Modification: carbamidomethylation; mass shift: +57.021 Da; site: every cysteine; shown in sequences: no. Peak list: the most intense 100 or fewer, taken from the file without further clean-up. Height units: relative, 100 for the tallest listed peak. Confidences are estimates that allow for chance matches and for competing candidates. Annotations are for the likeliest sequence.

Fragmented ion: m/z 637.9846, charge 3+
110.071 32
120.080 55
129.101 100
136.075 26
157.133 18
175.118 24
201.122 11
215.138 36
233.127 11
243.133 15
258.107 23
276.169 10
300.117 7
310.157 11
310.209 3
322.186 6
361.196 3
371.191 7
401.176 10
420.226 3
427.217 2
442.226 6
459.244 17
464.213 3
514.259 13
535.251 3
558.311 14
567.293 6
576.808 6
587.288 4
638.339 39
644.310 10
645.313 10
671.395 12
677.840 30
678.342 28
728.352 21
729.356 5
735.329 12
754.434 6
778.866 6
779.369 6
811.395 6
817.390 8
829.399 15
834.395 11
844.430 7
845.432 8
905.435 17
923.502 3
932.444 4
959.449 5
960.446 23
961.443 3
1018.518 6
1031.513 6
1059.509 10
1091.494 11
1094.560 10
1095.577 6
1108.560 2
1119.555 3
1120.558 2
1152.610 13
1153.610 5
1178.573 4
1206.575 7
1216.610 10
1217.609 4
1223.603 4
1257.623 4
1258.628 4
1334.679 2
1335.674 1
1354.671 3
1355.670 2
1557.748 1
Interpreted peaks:
* 120.080 = imm F
* 129.101 = y1-18
* 136.075 = imm Y
* 215.138 = a2
* 243.133 = b2
* 300.117 = SDP internal
* 420.226 = y3
* 567.293 = y4
* 677.840 = y11^2
* 678.342 = y11^2 iso1
* 778.866 = y13^2
* 779.369 = y13^2 iso1
* 923.502 = y7
* 1094.560 = y9
* 1257.623 = y10
* 1258.628 = y10 iso1
* 1354.671 = y11
* 1355.670 = y11 iso1
Ranking:
1. ELISDPYGNLKDFCLK - 0.99
Chemical formula: C86H134N20O27S; Theoretical neutral mass: 1910.9448 Da; Bonds covered: 8 of 15; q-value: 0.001; Organism: Homo sapiens; Neutral mass: 1910.932 Da; Order not fixed by the main ion series: E1-L2, S4-D5, G8-N9, L10-D12, C14-K16

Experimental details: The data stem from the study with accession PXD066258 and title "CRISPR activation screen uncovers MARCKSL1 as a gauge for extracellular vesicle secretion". This one is from Homo sapiens. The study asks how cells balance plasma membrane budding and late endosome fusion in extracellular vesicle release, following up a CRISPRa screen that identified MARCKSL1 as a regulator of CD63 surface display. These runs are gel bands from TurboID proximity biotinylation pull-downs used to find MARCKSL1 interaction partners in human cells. The sample was digested using trypsin. The technique used to fragment the peptides was HCD.